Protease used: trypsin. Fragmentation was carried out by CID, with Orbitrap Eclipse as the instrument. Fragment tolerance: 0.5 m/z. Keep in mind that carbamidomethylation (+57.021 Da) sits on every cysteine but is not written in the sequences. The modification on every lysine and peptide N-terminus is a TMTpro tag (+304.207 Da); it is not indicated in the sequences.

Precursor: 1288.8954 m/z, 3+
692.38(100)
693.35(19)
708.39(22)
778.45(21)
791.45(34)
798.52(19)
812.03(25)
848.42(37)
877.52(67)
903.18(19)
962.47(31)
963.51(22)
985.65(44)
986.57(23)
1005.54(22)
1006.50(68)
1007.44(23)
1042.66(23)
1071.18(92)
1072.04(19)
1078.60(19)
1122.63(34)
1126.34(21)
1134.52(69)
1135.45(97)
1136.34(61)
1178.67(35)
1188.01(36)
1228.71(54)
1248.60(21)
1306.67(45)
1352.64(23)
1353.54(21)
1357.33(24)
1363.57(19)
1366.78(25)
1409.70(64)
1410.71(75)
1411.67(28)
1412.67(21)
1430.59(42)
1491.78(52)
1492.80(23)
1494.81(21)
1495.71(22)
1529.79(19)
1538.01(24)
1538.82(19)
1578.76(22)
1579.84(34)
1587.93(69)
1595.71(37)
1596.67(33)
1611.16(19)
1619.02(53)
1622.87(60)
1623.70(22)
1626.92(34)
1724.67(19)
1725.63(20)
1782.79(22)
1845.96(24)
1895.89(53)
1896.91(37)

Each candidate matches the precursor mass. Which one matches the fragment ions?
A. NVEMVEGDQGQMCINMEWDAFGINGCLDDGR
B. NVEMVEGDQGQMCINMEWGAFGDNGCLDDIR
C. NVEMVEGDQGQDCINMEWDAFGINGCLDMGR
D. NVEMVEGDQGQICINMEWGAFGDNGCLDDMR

Answer: B
Matched fragment ions of the b and y series: 16 for A, 21 for B, 8 for C and 8 for D.

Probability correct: 99%
Fragment assignments: 778.45 [b4], 791.45 [y6], 798.52 [y14^2+], 812.03 [b12^2+], 848.42 [y7], 877.52 [b5], 962.47 [y8], 963.51 [y8 M+1], 985.65 [y17^2+], 1005.54 [b15^2+], 1006.50 [b6], 1007.44 [b6 M+1], 1071.18 [b16^2+], 1134.52 [y10], 1135.45 [b17^2+], 1178.67 [b8], 1228.71 [b18^2+], 1306.67 [b9], 1352.64 [y12], 1353.54 [y12 M+1], 1357.33 [b21-H2O^2+], 1363.57 [b10], 1409.70 [y13], 1491.78 [b11], 1492.80 [b11 M+1], 1494.81 [y26^2+], 1538.01 [b25^2+], 1578.76 [y14-NH3], 1595.71 [y14], 1596.67 [y14 M+1], 1622.87 [b12], 1623.70 [b12 M+1], 1724.67 [y15], 1725.63 [y15 M+1], 1782.79 [b13], 1845.96 [b30^2+], 1895.89 [b14], 1896.91 [b14 M+1]